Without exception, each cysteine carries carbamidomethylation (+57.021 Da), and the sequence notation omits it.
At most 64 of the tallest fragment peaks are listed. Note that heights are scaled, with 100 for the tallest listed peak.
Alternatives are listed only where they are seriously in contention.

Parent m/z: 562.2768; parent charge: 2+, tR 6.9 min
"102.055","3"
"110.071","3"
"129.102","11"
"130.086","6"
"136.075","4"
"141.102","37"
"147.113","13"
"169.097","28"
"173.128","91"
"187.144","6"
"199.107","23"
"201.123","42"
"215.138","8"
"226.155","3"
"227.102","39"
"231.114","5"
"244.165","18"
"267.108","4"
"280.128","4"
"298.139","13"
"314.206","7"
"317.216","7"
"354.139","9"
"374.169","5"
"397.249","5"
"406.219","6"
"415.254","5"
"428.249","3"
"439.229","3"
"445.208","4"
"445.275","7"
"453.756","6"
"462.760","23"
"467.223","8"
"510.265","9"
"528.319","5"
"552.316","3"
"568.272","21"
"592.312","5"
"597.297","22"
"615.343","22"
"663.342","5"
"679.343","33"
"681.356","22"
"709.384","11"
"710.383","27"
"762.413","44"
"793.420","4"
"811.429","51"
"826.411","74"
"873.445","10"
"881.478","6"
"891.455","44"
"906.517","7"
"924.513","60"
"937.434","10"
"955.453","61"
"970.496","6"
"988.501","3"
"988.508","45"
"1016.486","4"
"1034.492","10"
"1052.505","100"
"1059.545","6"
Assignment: APEFSM[Oxidation]QGLK
Estimated confidence: near certain, 99%
Alternative assignments: none found
Modifications: oxidation on M6 | Chemical formula: C49H78N12O16S | Calculated mass: 1122.5379 Da | Mass error: +1.0 ppm | Intensity explained: 50% | Cleavages seen: 8 of 9 | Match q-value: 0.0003 | Observed mass: 1122.539 Da | Order taken from the database: G8-L9
What each peak is: 147.113 is y1 | 317.216 is y3 | 445.275 is y4 | 592.312 is y5 | 679.343 is y6 | 826.411 is y7 | 955.453 is y8 | 1052.505 is y9 | 169.097 is b2 | 298.139 is b3 | 445.208 is b4 | 129.102 is y1-H2O | 130.086 is y1-NH3 | 428.249 is y4-NH3 | 615.343 is y6-CH4SO | 762.413 is y7-CH4SO | 891.455 is y8-CH4SO | 937.434 is y8-H2O | 988.508 is y9-CH4SO | 1034.492 is y9-H2O | 280.128 is b3-H2O | 141.102 is a2 | 374.169 is internal PEF | 102.055 is immonium E

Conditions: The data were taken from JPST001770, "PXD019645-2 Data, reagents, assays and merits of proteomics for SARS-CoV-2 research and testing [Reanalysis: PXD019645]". Protein digestion was performed with trypsin. The mass spectrometer was Orbitrap Fusion Lumos.